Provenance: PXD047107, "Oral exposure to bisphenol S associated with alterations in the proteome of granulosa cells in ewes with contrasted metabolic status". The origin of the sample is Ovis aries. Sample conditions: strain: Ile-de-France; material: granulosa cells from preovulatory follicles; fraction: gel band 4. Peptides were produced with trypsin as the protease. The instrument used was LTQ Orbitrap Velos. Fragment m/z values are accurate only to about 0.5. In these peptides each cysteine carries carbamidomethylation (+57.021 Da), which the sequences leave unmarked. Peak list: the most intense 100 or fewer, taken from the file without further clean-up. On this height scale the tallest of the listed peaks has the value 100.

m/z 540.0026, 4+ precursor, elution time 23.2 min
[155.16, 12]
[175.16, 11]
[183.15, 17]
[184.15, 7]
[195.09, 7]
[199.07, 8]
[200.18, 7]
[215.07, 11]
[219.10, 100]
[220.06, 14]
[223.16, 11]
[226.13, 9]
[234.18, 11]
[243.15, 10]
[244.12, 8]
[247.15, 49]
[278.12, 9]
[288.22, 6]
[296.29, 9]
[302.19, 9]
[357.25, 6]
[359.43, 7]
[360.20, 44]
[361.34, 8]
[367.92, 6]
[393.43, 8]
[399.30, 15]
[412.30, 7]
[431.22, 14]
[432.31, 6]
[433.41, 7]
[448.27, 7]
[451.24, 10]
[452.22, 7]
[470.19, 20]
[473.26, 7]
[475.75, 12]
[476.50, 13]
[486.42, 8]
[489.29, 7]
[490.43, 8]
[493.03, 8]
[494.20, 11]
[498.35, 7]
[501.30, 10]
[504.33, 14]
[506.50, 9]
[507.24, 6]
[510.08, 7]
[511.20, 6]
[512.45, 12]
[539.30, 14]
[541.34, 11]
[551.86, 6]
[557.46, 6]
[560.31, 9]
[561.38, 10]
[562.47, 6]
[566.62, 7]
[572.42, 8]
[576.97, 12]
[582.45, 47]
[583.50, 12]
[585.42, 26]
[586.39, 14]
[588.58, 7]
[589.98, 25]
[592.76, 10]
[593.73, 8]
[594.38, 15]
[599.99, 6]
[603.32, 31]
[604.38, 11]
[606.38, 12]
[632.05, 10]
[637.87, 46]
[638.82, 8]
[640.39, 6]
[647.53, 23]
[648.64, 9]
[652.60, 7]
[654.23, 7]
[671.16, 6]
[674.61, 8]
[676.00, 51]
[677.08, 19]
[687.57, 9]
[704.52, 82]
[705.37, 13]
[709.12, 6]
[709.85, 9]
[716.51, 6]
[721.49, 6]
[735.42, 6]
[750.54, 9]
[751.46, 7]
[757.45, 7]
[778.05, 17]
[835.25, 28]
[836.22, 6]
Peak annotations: 175.16 y1 +R; 399.30 y3 +SH; 498.35 y4 +V; 585.42 y5 +S; 757.45 y7 +GD; 561.38 y10(2+) +HAR; 589.98 y11(2+) +G; 647.53 y12(2+) +D; 676.00 y13(2+) +G; 704.52 y14(2+) +G; 637.87 y18(3+); 247.15 b2 +M[Oxidation]V; 360.20 b3 +L; 489.29 b4 +E; 603.32 b5 +N; 219.10 a2; 778.05 y15(2+) or b15-H2O(2+); 361.34 b3 M+1; 604.38 b5 M+1
Assignment: M[Oxidation]VLENFGGDGHARGDSVSHR
Estimated confidence: firm, 99%
Calculated monoisotopic mass: 2155.9817 Da; Error: -0.2 ppm; Share of listed intensity explained: 42%; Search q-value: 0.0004